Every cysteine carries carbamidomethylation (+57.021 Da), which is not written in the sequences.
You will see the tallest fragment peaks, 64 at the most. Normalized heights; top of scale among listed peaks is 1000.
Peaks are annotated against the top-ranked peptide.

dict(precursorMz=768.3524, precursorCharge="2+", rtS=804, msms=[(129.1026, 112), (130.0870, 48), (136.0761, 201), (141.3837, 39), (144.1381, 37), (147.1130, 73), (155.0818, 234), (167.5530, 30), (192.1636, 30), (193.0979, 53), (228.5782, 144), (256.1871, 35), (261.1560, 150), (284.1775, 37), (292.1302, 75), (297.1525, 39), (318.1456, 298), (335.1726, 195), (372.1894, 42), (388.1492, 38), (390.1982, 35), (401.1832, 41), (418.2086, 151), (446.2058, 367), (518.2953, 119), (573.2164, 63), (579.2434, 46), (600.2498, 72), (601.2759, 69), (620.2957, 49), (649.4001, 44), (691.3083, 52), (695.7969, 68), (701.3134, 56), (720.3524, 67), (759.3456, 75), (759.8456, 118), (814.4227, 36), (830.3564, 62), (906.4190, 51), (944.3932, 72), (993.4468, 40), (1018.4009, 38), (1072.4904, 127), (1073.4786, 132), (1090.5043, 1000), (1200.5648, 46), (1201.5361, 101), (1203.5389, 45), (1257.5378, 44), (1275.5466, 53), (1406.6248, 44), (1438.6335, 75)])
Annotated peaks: {"147.1130": "y1+ +K", "261.1560": "y2+ +N", "390.1982": "y3+ +E", "518.2953": "y4+ +K", "720.3524": "y6+ +SD", "906.4190": "y8+ +GE", "993.4468": "y9+ +S", "1090.5043": "y10+ +P", "691.3083": "y12++ +YQ", "1438.6335": "y13+ +G", "155.0818": "b2+ +PG", "318.1456": "b3+ +Y", "446.2058": "b4+ +Q", "1018.4009": "b10+", "1275.5466": "b12+ +KE", "129.1026": "y1-H2O+", "130.0870": "y1-NH3+", "372.1894": "y3-H2O+", "1072.4904": "y10-H2O+", "1073.4786": "y10-NH3+", "1200.5648": "y11-H2O+", "1201.5361": "y11-NH3+", "601.2759": "y11-NH3++", "1257.5378": "b12-H2O+", "418.2086": "a4+", "759.3456": "parent-H2O++", "759.8456": "parent-NH3++", "292.1302": "int. YQ", "573.2164": "int. PSGESD", "136.0761": "immonium Y"}
Best hit: PGYQPSGESDKENK
ID confidence: 99%
Other candidates: none found
Precursor mass error: +0.2 ppm | Backbone bonds with an ion: 11 of 13 | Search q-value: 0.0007 | Protein match: Centrosome-associated protein 350 (CEP350, Q5VT06) | Precursor neutral mass: 1534.690 Da

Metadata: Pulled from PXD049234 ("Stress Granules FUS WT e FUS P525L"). The origin of the sample is Homo sapiens. The study characterises the protein content of stress granules in a neural human cell model carrying wild-type FUS or the ALS-linked FUS P525L mutant. Stress granules induced by arsenite were immunoprecipitated through GFP-tagged G3BP1, with beads-only controls, in triplicate. Recorded for this sample: material: stress granule immunoprecipitate; genotype: FUS P525L; treatment: anti-GFP pull-down (GFP-G3BP1); stress: sodium arsenite 0.5 mM. Enzyme: trypsin. Peptides were fragmented with HCD and the spectra were recorded on Orbitrap Exploris 480.